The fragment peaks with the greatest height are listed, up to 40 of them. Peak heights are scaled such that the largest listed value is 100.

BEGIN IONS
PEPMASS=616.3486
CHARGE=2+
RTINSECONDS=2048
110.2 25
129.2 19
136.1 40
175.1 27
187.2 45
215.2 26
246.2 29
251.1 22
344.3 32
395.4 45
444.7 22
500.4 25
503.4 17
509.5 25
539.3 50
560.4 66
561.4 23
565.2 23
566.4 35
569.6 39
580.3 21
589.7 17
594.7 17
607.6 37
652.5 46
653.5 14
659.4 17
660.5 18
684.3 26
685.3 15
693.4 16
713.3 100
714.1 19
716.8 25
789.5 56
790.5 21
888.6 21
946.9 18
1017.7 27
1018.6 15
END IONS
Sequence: TLEVHIHNLR (99%)
Modifications: none
Formula: C54H90N18O15
Precursor mass error: -0.5 ppm
Explained intensity: 49%
Neutral mass: 1230.683 Da
Fragment assignments: 110.2 = immonium H | 175.1 = y1 | 187.2 = a2 | 215.2 = b2 | 344.3 = b3 | 395.4 = y6++ | 500.4 = y8-H2O++ | 509.5 = y8++ | 539.3 = y4 | 580.3 = b5 | 607.6 = precursor-H2O++ | 652.5 = y5 | 653.5 = y5 13C | 693.4 = b6 | 789.5 = y6 | 790.5 = y6 13C | 888.6 = y7 | 1017.7 = y8 | 1018.6 = y8 13C

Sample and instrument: Digestion enzyme: trypsin. Instrument = Orbitrap Fusion; fragmentation = HCD. MS2 resolution: low (0.5 m/z tolerance).